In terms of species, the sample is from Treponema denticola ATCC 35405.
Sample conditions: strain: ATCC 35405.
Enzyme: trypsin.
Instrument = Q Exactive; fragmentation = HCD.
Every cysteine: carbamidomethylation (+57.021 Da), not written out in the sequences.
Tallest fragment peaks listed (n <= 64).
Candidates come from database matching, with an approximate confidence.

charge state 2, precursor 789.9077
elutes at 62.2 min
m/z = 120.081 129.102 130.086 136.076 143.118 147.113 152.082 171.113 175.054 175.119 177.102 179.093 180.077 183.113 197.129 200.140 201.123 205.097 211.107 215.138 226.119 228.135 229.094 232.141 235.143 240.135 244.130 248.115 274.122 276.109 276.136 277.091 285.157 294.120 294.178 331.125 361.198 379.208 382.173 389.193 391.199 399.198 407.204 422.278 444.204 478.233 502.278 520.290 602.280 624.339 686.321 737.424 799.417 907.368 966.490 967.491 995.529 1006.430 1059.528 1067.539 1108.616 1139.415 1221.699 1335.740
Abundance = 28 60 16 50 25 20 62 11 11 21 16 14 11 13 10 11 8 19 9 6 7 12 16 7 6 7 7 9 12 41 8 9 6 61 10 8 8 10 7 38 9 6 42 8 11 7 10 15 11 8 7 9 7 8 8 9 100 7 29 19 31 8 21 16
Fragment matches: immonium F (120.081) | y1-H2O (129.102) | y1-NH3 (130.086) | a2 (143.118) | y1 (147.113) | b2 (171.113) | b3 (285.157) | y2 (294.178) | b4-NH3 (382.173) | b4 (399.198) | y3 (422.278) | y5 (624.339) | y6 (737.424) | y8 (966.490) | y8 isotope (967.491) | y9 (1067.539)
Top hit: GLNNLTNDLSDKFK
Probability: 99%
Modifications: none; Calculated monoisotopic mass: 1577.8049 Da; Precursor mass error: -2.6 ppm; Cleavages seen: 10 of 13; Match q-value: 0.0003; Protein match: Methyl-accepting transducer domain-containing protein (TDE_2585, Q73K32); Protein positions: 530-543; Protein's organism: Treponema denticola; Measured neutral mass: 1577.801 Da; Residues the ladder does not order: G1-L2, N7-D8, S10-D11